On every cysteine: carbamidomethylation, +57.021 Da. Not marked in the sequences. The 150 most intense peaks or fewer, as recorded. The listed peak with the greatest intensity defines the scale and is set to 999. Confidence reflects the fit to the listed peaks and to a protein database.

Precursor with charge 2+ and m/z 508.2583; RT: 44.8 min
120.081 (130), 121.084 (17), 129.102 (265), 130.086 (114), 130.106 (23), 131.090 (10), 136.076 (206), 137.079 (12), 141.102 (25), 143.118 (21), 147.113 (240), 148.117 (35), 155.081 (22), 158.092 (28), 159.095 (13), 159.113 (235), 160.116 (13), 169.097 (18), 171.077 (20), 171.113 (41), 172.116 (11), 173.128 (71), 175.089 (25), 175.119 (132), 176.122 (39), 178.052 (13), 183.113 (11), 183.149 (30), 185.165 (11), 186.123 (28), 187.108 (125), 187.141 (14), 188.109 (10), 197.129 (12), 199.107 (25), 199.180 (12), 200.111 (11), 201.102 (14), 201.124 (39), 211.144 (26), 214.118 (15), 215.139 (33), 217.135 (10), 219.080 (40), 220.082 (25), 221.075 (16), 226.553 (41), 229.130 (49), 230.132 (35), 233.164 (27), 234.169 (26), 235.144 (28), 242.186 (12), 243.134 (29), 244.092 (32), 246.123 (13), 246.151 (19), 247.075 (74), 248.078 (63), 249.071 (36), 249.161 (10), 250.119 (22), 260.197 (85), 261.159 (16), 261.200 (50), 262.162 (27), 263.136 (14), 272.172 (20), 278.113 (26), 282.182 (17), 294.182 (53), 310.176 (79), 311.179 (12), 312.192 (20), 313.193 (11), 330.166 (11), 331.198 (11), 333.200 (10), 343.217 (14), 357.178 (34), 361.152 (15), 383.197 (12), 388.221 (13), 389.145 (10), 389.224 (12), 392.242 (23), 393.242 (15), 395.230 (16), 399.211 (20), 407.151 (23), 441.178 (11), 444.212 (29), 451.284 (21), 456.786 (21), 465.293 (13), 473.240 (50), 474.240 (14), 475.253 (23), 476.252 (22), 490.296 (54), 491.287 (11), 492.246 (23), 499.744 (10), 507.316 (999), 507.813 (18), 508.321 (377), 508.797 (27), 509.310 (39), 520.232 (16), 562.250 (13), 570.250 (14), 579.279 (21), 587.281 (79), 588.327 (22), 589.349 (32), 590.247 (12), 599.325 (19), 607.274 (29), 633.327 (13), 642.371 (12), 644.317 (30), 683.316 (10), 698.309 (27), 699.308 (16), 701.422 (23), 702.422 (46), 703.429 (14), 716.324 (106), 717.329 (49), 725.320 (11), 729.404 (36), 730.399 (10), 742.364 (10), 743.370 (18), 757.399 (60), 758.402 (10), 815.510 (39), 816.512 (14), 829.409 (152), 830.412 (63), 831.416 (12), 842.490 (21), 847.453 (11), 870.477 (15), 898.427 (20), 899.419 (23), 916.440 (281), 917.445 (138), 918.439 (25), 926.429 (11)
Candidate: VSLENYYK
P(correct): 0.99
Chemical formula: C47H70N10O15
Calculated monoisotopic mass: 1014.5022 Da
Mass error: -0.2 ppm
Intensity explained: 41%
Bonds covered: 7 of 7
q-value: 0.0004
Source protein: Flagellar M-ring protein (Ferpe_1048, H9UCB2)
Taxon: Fervidobacterium pennivorans
Order not fixed by the main ion series: none
Fragment annotation:
m/z 129.102: y1-H2O
m/z 130.086: y1-NH3
m/z 130.106: y1-H2O iso1
m/z 131.090: y1-NH3 iso1
m/z 136.076: Imm-Y
m/z 137.079: Imm-Y iso1
m/z 147.113: y1
m/z 148.117: y1 iso1
m/z 159.113: a2
m/z 160.116: a2 iso1
m/z 169.097: b2-H2O
m/z 173.128: int. SL-CO
m/z 183.113: int. SL-H2O
m/z 187.108: b2
m/z 188.109: b2 iso1
m/z 201.124: int. SL
m/z 215.139: int. LE-CO
m/z 243.134: int. LE
m/z 244.092: int. EN
m/z 250.119: int. NY-CO
m/z 278.113: int. NY
m/z 282.182: b3-H2O
m/z 310.176: y2
m/z 311.179: y2 iso1
m/z 330.166: int. SLE
m/z 357.178: int. LEN
m/z 441.178: int. NYY
m/z 444.212: int. SLEN
m/z 473.240: y3
m/z 474.240: y3 iso1
m/z 499.744: precursor-NH3++
m/z 570.250: y4-NH3
m/z 587.281: y4
m/z 698.309: y5-H2O
m/z 699.308: y5-H2O iso1
m/z 716.324: y5
m/z 717.329: y5 iso1
m/z 829.409: y6
m/z 830.412: y6 iso1
m/z 831.416: y6 iso2
m/z 898.427: y7-H2O
m/z 899.419: y7-NH3
m/z 916.440: y7
m/z 917.445: y7 iso1

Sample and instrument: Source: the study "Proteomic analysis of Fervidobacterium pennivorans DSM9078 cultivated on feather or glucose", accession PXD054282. The sample was taken from Fervidobacterium pennivorans DSM 9078. Conditions of this sample: strain: DSM 9078; genome: CP003260. Digestion was done with trypsin. Instrument of acquisition: Orbitrap Exploris 480.